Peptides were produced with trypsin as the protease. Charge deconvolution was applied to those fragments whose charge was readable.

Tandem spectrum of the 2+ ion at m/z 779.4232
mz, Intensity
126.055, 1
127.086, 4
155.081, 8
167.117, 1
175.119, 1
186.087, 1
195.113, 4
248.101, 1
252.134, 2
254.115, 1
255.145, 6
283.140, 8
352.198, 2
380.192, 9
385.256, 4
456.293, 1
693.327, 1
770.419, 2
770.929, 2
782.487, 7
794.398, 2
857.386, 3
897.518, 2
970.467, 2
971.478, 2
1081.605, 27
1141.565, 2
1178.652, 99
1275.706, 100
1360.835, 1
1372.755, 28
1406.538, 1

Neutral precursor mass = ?
1556.832 Da, calculated as (m/z − 1.00728) × 2.

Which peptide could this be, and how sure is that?
GAGPPPPSDALAAAPLR
Conf.: 99%
Other candidates: nothing close

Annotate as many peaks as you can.
y1+ 175.119, y3+ 385.256, y4+ 456.293, y8+ 782.487, y9+ 897.518, y11+ 1081.605, y12+ 1178.652, y13+ 1275.706, y14+ 1372.755, b3+ 186.087, b4+ 283.140, b5+ 380.192, a4+ 255.145, a5+ 352.198, prec-H2O++ 770.419, GP-CO internal 127.086, GP internal 155.081, PP-CO internal 167.117, PP internal 195.113, GPP internal 252.134

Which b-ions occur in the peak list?
b3, b4 and b5.

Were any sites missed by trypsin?
No.

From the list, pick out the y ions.
y1, y3, y4, y8, y9, y11, y12, y13 and y14.